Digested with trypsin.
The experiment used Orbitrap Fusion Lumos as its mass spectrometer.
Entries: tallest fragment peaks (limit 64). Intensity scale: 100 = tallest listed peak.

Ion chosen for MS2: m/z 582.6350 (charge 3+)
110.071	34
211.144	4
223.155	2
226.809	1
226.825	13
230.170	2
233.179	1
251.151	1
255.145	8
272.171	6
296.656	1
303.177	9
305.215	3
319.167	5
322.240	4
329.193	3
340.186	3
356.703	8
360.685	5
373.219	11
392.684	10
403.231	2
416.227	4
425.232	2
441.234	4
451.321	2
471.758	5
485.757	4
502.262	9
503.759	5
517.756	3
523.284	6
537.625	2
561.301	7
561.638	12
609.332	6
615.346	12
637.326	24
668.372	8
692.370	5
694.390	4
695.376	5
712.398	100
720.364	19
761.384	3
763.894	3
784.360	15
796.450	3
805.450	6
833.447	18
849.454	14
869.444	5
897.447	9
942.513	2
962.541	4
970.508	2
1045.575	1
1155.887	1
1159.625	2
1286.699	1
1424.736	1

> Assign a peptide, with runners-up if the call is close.
(+304.21)-W(+31.99)NM(+15.99)LHPLETPR
How sure: 90%

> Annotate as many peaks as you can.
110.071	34 [imm(H)]
211.144	4 [PL internal]
223.155	2 [LH-CO internal]
226.809	1 [unknown]
226.825	13 [unknown]
230.170	2 [unknown]
233.179	1 [unknown]
251.151	1 [LH internal]
255.145	8 [y2-NH3+]
272.171	6 [y2+]
296.656	1 [unknown]
303.177	9 [unknown]
305.215	3 [tag ion]
319.167	5 [unknown]
322.240	4 [unknown]
329.193	3 [unknown]
340.186	3 [PLE internal]
356.703	8 [y6++]
360.685	5 [unknown]
373.219	11 [y3+]
392.684	10 [unknown]
403.231	2 [unknown]
416.227	4 [y7-H2O++]
425.232	2 [y7++]
441.234	4 [PLET internal]
451.321	2 [unknown]
471.758	5 [unknown]
485.757	4 [unknown]
502.262	9 [y4+]
503.759	5 [unknown]
517.756	3 [b5++]
523.284	6 [b1+]
537.625	2 [unknown]
561.301	7 [p-CH4SO+++]
561.638	12 [p-CH4SO+++ isotope]
609.332	6 [a2+]
615.346	12 [y5+]
637.326	24 [b2+]
668.372	8 [unknown]
692.370	5 [unknown]
694.390	4 [y6-H2O+]
695.376	5 [y6-NH3+]
712.398	100 [y6+]
720.364	19 [b3-CH4SO+]
761.384	3 [unknown]
763.894	3 [unknown]
784.360	15 [b3+]
796.450	3 [unknown]
805.450	6 [unknown]
833.447	18 [b4-CH4SO+]
849.454	14 [y7+]
869.444	5 [unknown]
897.447	9 [b4+]
942.513	2 [unknown]
962.541	4 [y8+]
970.508	2 [b5-CH4SO+]
1045.575	1 [y9-CH4SO+]
1155.887	1 [unknown]
1159.625	2 [y10-CH4SO+]
1286.699	1 [unknown]
1424.736	1 [unknown]